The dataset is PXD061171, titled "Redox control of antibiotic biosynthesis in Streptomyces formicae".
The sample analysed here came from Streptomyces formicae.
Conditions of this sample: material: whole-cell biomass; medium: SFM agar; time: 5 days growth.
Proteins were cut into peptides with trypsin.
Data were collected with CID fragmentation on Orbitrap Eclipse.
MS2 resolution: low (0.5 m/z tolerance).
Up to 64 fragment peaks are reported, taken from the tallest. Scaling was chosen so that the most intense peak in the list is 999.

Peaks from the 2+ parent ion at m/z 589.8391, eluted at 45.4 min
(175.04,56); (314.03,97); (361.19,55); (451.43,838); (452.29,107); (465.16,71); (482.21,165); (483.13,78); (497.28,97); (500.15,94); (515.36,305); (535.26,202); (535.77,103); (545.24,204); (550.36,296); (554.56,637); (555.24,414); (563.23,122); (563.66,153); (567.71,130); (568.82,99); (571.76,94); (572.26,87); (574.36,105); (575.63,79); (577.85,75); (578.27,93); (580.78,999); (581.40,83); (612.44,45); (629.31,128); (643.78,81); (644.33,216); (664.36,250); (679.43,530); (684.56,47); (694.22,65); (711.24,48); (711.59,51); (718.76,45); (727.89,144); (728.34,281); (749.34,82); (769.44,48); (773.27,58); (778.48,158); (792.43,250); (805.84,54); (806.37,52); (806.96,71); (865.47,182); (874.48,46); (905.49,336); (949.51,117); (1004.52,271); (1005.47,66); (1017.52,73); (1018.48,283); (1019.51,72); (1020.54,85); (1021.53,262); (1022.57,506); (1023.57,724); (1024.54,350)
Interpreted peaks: 175.04 y1 +R | 515.36 y5 | 644.33 y6 +E | 773.27 y7 +E | 535.26 b2 +(+304.21)-TE | 664.36 b3 +E | 792.43 b5 +GA | 905.49 b6 +L | 1004.52 b7 +V | 497.28 y5-H2O | 580.78 prec-H2O^2 | 1005.47 b7 isotope
Likeliest peptide: (+304.21)-TEEGALVR
Match probability: 0.99
Modified residues: a TMTpro tag on the N-terminus | Molecular formula: C44[13C]7H88N12[15N]2O17 | Error: +0.8 ppm | Bond coverage: 6 of 7 | Organism: Streptomyces formicae | Neutral mass: 1177.664 Da | Residues whose order the peaks leave open: G4-A5